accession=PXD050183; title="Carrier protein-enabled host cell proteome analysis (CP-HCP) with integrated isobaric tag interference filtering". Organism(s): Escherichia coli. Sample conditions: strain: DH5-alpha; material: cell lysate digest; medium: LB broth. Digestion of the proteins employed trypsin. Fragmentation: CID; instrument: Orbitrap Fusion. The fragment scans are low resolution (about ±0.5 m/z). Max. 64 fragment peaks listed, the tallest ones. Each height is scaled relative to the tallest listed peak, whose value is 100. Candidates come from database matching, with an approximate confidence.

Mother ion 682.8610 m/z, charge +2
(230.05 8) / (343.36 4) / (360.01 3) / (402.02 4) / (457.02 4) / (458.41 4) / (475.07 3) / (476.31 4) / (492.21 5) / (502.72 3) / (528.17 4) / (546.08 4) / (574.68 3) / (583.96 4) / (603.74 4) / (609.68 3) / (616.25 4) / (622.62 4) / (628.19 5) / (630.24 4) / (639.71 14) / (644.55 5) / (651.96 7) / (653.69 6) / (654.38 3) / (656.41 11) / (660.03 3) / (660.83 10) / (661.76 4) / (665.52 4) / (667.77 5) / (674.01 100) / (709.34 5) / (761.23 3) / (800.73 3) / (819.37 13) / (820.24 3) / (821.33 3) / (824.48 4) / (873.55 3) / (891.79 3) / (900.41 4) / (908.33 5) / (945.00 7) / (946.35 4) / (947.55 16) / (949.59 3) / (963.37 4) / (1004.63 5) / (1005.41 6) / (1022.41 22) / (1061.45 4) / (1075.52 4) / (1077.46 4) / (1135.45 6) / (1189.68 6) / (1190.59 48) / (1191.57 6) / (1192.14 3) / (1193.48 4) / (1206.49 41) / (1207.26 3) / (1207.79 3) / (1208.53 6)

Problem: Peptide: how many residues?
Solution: Length: 10 residues.

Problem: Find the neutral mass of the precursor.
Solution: 1363.707 Da, i.e. (m/z − 1.00728) × 2.

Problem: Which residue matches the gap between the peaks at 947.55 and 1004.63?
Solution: The spacing comes out at 57.08. That corresponds to glycine (G), residue mass 57.02.

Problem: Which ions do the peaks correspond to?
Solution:
y6: 709.34
y8: 908.33
y9: 1022.41
b4: 656.41
b6: 947.55
b7: 1004.63
b8: 1075.52
b9: 1190.59
y9-NH3: 1005.41
b5 or y7-H2O: 819.37
parent-H2O^2: 674.01
b9+i: 1191.57

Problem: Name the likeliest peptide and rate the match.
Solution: (+229.16)-INAQYQGADR
Probability: 99%

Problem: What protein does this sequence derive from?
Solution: D-mannonate oxidoreductase (uxuB, P39160), residues 433 to 442.

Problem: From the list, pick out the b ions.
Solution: b4, b6, b7, b8 and b9.